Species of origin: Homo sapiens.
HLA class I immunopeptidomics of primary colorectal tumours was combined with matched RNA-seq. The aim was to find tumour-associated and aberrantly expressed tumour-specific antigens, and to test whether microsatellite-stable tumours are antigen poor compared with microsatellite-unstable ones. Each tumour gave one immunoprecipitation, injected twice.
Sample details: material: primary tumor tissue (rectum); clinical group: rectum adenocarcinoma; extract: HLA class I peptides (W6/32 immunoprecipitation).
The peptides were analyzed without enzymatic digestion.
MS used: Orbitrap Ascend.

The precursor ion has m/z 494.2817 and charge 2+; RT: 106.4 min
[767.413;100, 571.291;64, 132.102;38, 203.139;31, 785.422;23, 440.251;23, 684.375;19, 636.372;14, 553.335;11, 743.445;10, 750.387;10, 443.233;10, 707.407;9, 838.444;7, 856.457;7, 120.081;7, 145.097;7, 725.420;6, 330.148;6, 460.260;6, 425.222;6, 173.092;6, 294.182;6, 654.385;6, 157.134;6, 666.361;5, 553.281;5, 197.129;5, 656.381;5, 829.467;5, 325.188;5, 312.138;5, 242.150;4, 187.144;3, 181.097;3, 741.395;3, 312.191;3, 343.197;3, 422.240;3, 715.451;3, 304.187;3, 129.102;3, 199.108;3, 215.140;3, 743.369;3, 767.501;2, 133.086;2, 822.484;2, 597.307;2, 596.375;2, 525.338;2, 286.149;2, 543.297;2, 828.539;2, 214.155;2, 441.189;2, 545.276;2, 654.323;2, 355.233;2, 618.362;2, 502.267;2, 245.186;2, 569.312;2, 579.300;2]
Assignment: MPTIQITAL (98%)
Mods: none; Monoisotopic mass: 986.5471 Da; Error: +1.8 ppm; Matched intensity: 78%; From protein: HEAT repeat-containing protein 1 (HEATR1, Q9H583); Taxon: Homo sapiens; Precursor neutral mass: 986.549 Da; Order not fixed by the main ion series: M1-T3
Peak labels: 132.102 is y1 | 145.097 is TA-CO internal | 173.092 is TA internal | 181.097 is PT-H2O internal | 187.144 is TI-CO internal | 197.129 is TI-H2O internal | 199.108 is PT internal | 203.139 is y2 | 214.155 is IQ-CO internal | 215.140 is TI internal | 242.150 is IQ internal | 294.182 is PTI-H2O internal | 304.187 is y3 | 312.138 is b3-H2O | 312.191 is PTI internal | 325.188 is TIQ-H2O internal | 330.148 is b3 | 343.197 is TIQ internal | 355.233 is IQI internal | 425.222 is b4-H2O | 440.251 is PTIQ internal | 443.233 is b4 | 543.297 is a5 | 553.281 is b5-H2O | 553.335 is PTIQI internal | 571.291 is b5 | 654.385 is PTIQIT internal | 656.381 is a6 | 666.361 is b6-H2O | 684.375 is b6 | 767.413 is b7-H2O | 785.422 is b7 | 838.444 is b8-H2O | 856.457 is b8